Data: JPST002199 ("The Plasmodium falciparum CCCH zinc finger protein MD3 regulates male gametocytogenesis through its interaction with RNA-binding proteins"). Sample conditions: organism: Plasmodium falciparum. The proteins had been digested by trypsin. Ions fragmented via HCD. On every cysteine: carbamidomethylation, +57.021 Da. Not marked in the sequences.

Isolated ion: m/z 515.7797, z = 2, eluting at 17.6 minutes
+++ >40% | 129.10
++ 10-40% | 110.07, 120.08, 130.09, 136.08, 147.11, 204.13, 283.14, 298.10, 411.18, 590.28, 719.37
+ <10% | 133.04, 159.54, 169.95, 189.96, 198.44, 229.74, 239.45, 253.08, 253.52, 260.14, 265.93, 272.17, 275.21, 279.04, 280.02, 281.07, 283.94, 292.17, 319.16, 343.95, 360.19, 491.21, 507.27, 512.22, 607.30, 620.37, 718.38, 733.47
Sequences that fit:
1. CHLTIMKK (99%)
Modified residues: only the fixed ones | Formula: C44H79N13O11S2 | Precursor error: -1.4 ppm | Observed mass: 1029.545 Da | Residues whose order the peaks leave open: C1-H2, I5-M6
Annotation: Imm-H 110.07 | y1-H2O 129.10 | y1-NH3 130.09 | a1 133.04 | y1 147.11 | y2 275.21 | b2 298.10 | b3 411.18 | prec-NH3++ 507.27 | b4 512.22 | b5-H2O 607.30 | y5 620.37 | y6 733.47